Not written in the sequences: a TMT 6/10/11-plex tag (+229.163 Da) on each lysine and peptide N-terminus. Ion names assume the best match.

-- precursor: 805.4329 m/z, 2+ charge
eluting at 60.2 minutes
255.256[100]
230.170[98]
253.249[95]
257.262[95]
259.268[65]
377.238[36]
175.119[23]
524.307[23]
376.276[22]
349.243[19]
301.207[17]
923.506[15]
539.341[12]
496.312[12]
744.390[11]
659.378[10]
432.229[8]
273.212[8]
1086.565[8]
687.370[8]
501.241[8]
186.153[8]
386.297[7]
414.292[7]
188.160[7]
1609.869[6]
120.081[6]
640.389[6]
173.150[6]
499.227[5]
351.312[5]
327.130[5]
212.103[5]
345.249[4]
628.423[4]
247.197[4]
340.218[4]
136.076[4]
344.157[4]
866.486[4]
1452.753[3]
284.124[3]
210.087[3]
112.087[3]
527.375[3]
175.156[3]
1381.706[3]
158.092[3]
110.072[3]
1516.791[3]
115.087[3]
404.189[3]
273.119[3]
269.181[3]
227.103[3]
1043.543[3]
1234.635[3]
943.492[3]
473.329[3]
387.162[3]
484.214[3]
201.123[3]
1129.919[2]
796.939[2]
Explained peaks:
- tag ion, 230.170
- b1, 377.238
- b2, 524.307
- y1, 376.276
- a1, 349.243
- y6, 923.506
- y2, 539.341
- a2, 496.312
- b4, 744.390
- a3, 659.378
- y7, 1086.565
- b3, 687.370
- p, 1609.869
- imm. F, 120.081
- y3, 640.389
- imm. Y, 136.076
- y5, 866.486
- int. GPE, 284.124
Match: FFYGPETYK [probable, 90%]
Calculated monoisotopic mass: 1608.8594 Da; Mass error: -5.0 ppm; Share of listed intensity explained: 35%; Observed mass: 1608.851 Da

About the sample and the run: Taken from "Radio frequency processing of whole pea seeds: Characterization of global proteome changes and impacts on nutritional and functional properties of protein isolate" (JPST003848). The sample under study is from Lathyrus oleraceus subsp. oleraceus. Sample details: material: seed protein isolate. Digestion enzyme: trypsin. MS used: Q Exactive.